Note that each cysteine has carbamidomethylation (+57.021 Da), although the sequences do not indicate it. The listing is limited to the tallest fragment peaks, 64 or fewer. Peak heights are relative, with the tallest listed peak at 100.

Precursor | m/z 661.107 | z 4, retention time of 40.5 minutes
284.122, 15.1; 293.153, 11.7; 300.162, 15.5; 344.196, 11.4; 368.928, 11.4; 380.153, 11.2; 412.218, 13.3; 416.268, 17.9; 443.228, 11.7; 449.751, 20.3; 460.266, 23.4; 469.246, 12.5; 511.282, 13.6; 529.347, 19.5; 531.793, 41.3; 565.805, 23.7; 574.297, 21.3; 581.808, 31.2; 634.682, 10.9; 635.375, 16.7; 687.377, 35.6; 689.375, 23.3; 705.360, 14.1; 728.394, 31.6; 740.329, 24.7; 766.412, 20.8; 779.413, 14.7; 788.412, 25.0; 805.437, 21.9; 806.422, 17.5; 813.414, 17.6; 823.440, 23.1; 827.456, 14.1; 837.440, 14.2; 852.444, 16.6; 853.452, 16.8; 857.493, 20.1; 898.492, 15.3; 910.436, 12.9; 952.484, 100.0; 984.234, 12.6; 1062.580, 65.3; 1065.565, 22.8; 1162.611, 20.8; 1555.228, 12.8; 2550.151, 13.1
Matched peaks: 416.268 (y4); 529.347 (y5); 689.375 (y6); 852.444 (y7); 1062.580 (y9); 531.793 (y9++); 728.394 (b9); 827.456 (b10); 898.492 (b11); 284.122 (int EGP); 853.452 (y7 isotope)
ID: VAGASSLAAVALEGPEGVPLYCLAVAR
ID confidence: 0.90
Calculated monoisotopic mass: 2640.3945 Da; Bonds covered: 8 of 26; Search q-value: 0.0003; From protein: Peptidase family M22, nonpeptidase-like protein (MXAN_2559, Q1D995); Position in protein: 104-130; Measured neutral mass: 2640.399 Da; Order not fixed by the main ion series: V1-A9, L12-V18, P19-L20, A24-R27

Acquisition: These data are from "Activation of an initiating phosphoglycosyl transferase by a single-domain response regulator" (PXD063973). Taxonomy: Myxococcus xanthus DK 1622. The sample: strain: DK1622 background; material: cells. The enzyme used for digestion was trypsin. The fragmentation method was HCD, and the measurements were made on Orbitrap Exploris 480.